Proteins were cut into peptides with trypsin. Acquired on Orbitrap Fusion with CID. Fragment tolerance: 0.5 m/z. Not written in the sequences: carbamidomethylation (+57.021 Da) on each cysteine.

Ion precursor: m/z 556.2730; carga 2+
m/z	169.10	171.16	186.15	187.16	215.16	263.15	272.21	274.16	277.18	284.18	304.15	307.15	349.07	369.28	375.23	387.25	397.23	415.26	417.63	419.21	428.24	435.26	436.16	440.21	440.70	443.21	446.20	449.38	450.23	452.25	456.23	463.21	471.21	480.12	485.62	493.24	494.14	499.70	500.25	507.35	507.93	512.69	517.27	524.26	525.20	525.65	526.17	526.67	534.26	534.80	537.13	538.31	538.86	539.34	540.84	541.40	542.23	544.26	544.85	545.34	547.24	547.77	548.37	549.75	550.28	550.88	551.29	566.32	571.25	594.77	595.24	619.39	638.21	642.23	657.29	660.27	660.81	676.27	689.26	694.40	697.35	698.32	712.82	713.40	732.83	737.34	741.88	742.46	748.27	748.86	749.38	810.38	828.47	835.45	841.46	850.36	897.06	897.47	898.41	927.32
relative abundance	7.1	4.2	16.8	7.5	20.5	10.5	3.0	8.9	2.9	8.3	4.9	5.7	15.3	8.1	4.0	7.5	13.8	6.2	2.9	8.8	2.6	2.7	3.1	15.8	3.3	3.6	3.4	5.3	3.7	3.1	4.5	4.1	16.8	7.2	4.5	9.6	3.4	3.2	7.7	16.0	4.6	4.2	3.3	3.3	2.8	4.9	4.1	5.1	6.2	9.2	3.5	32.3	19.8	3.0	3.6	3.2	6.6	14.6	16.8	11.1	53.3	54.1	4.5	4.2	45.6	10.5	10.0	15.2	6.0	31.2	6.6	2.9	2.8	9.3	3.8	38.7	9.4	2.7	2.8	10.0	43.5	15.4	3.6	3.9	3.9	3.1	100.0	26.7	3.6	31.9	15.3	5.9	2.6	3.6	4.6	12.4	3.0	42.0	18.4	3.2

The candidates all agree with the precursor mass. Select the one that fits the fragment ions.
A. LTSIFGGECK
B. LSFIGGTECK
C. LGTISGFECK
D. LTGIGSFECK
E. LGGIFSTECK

A

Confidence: 0.99
Fragment matches: 215.16 (b2); 274.16 (a3); 284.18 (b3-H2O); 307.15 (y2); 387.25 (a4); 397.23 (b4-H2O); 415.26 (b4); 419.21 (y3-NH3); 436.16 (y3); 493.24 (y4); 494.14 (y4+i); 544.26 (b5-H2O); 547.77 (prec-H2O^2); 550.28 (y5); 619.39 (b6); 676.27 (b7); 697.35 (y6); 698.32 (y6+i); 810.38 (y7); 897.47 (y8); 898.41 (y8+i)